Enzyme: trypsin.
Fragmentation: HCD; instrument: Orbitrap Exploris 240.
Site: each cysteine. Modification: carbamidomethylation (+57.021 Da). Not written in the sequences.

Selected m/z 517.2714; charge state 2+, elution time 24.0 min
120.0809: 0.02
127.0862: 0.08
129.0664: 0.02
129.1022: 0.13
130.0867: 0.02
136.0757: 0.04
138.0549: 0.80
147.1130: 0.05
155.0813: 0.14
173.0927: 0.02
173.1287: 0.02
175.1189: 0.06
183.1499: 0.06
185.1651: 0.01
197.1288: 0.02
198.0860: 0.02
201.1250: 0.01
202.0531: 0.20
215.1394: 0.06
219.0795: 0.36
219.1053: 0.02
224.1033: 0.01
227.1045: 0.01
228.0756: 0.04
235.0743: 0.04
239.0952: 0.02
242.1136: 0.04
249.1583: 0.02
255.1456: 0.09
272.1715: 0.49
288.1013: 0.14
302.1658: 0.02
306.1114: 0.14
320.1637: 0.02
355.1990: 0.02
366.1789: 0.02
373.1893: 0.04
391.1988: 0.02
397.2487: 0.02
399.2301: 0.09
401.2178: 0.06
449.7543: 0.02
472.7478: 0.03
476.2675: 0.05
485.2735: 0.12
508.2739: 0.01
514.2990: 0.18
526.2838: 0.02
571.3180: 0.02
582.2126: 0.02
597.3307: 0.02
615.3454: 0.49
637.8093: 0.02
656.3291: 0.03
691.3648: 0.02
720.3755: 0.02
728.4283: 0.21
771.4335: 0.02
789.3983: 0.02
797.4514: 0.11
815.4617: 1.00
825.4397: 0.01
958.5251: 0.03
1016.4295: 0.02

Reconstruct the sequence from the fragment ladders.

The precursor ion (m/z 517.2714, charge 2+) has a neutral mass of 1032.528 Da.

y series (read from the C-terminus; start 19.018, water plus a proton):
y1 175.1189: +156.1011 = R
y2 272.1715: +97.0526 = P
y3 401.2178: +129.0463 = E
y4 514.2990: +113.0812 = L/I
y5 615.3454: +101.0464 = T
y6 728.4283: +113.0829 = L/I
y7 815.4617: +87.0334 = S
Step from the final y ion to the whole peptide (MH+): 218.07 = possibly A + M(+15.99), or M + S

b ladder, starting at 1.007 for a proton, read from the N-terminus:
b2 219.0795: +218.0722 = possibly A + M(+15.99), or M + S
b3 306.1114: +87.0319 = S

Combined: [218.0722]SLTLEPR. These steps give only the mass of each gap. L is written for L/I.

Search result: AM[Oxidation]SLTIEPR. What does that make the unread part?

218.0722 Da is AM[Oxidation], whose residues add up to 218.073.
Total: 1032.527 Da calculated, 1032.528 Da from the precursor.

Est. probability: 99%
Fragment ions:
815.4617,y7
272.1715,y2
615.3454,y5
219.0795,b2
728.4283,y6
514.2990,y4
306.1114,b3
288.1013,b3-H2O
155.0813,b2-CH4SO
485.2735,parent-CH4SO²⁺
797.4514,y7-H2O
399.2301,y7-H2O²⁺
255.1456,y2-NH3
175.1189,y1
401.2178,y3
215.1394,internal LT
242.1136,b3-CH4SO
235.0743,internal M[Oxidation]S
472.7478,y8-H2O²⁺
173.1287,internal SL-CO
355.1990,b4-CH4SO
197.1288,internal LT-H2O
597.3307,y5-H2O
227.1045,internal EP
201.1250,internal SL